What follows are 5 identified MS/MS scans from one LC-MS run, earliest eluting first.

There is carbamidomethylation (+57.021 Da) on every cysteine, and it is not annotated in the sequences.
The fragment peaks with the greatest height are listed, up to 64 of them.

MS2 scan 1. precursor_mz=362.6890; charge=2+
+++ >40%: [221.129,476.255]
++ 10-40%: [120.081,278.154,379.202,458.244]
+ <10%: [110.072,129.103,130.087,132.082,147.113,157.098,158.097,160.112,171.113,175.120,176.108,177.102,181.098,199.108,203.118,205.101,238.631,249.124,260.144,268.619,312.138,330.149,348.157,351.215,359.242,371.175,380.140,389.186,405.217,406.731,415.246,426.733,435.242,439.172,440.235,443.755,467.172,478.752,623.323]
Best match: TFPTMK [very strong]
Precursor error: +1.2 ppm; Cleavages seen: 5 of 5
Labelled peaks: 120.081 (F immonium); 129.103 (y1-18); 130.087 (y1-17); 147.113 (y1); 171.113 (PT-28 internal); 181.098 (PT-18 internal); 199.108 (PT internal); 221.129 (a2); 238.631 (y4^2); 249.124 (b2); 260.144 (y2-18); 278.154 (y2); 312.138 (PTM-18 internal); 330.149 (PTM internal); 379.202 (y3); 458.244 (y4-18); 476.255 (y4); 623.323 (y5)

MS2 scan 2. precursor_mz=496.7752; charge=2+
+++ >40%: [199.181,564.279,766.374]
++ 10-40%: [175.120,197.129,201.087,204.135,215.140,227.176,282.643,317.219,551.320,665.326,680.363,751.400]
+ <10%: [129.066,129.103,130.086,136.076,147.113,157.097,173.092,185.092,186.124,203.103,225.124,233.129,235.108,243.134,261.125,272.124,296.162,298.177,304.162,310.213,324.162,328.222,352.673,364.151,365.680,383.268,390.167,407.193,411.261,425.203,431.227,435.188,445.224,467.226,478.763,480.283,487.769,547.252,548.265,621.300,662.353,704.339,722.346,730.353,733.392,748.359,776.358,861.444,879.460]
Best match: LLTTPYER [very strong]
Precursor error: +2.0 ppm; Cleavages seen: 7 of 7
Labelled peaks: 136.076 (Y immonium); 175.120 (y1); 185.092 (TT-18 internal); 197.129 (LT-18 internal); 199.181 (a2); 203.103 (TT internal); 215.140 (LT internal); 227.176 (b2); 233.129 (PY-28 internal); 261.125 (PY internal); 282.643 (y4^2); 304.162 (y2); 310.213 (b3-18); 324.162 (y5-18^2); 328.222 (b3); 390.167 (PYE internal); 411.261 (b4-18); 431.227 (y7-18^2); 467.226 (y3); 487.769 (precursor-18^2); 547.252 (y4-17); 564.279 (y4); 665.326 (y5); 748.359 (y6-18); 766.374 (y6); 861.444 (y7-18); 879.460 (y7)

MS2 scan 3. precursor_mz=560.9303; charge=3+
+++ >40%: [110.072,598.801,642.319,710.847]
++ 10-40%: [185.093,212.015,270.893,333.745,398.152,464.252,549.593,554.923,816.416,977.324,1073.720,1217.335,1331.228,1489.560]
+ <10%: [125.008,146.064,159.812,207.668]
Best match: EMHSPGQWRSFYR [strong]
Precursor error: +3.8 ppm; Cleavages seen: 3 of 12
Labelled peaks: 110.072 (H immonium); 185.093 (SP internal); 398.152 (b3); 554.923 (precursor-18^3); 598.801 (y9^2); 642.319 (y10^2); 710.847 (y11^2)

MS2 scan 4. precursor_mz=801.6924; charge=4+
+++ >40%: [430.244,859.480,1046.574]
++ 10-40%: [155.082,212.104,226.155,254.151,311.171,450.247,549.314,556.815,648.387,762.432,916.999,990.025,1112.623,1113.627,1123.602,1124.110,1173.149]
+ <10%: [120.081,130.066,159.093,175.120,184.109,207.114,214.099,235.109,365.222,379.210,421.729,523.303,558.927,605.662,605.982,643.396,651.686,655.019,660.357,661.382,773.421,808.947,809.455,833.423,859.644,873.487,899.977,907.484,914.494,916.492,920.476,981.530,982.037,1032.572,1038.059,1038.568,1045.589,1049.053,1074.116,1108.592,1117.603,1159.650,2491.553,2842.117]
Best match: SFYRHKLLKWWAQSFLPGVPNVVAGFR [very strong]
Precursor error: +1.9 ppm; Cleavages seen: 15 of 26
Labelled peaks: 120.081 (F immonium); 155.082 (PG internal); 159.093 (W immonium); 175.120 (y1); 184.109 (PN-28 internal); 207.114 (a2); 212.104 (PN internal); 235.109 (b2); 254.151 (PGV internal); 311.171 (VPN internal); 379.210 (y3); 421.729 (y8-17^2); 430.244 (y8^2); 450.247 (y4); 523.303 (b8^2); 549.314 (y5); 556.815 (y11^2); 648.387 (y6); 660.357 (b15^3); 762.432 (y7); 773.421 (b11^2); 808.947 (b12^2); 809.455 (b12^2+i); 859.480 (y8); 907.484 (b14-18^2); 914.494 (b7-18); 916.492 (b14^2); 990.025 (b15^2); 1038.059 (b16-17^2); 1038.568 (b16-17^2+i); 1045.589 (b8); 1046.574 (b16^2); 1112.623 (y11); 1113.627 (y11+i); 1123.602 (b18^2); 1124.110 (b18^2+i); 1173.149 (b19^2)

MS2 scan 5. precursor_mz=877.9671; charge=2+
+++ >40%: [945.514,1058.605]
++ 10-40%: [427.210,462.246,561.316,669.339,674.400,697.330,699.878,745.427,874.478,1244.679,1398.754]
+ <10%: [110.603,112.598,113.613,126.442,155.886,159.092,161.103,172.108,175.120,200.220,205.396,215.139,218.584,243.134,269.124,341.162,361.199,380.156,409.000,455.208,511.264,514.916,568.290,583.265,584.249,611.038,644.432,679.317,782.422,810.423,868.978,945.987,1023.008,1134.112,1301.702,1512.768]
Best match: LEGGPGWLAEAIVTWR [very strong]
Precursor error: +2.6 ppm; Cleavages seen: 13 of 15
Labelled peaks: 159.092 (W immonium); 175.120 (y1); 215.139 (a2); 243.134 (b2); 269.124 (GGPG internal); 341.162 (PGW internal); 361.199 (y2); 462.246 (y3); 561.316 (y4); 669.339 (a7); 674.400 (y5); 679.317 (b7-18); 697.330 (b7); 699.878 (y12^2); 745.427 (y6); 782.422 (a8); 810.423 (b8); 874.478 (y7); 945.514 (y8); 1058.605 (y9); 1244.679 (y10); 1301.702 (y11); 1398.754 (y12)

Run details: Taxon: Homo sapiens. The sample was digested using trypsin. The peptide ions were fragmented by HCD.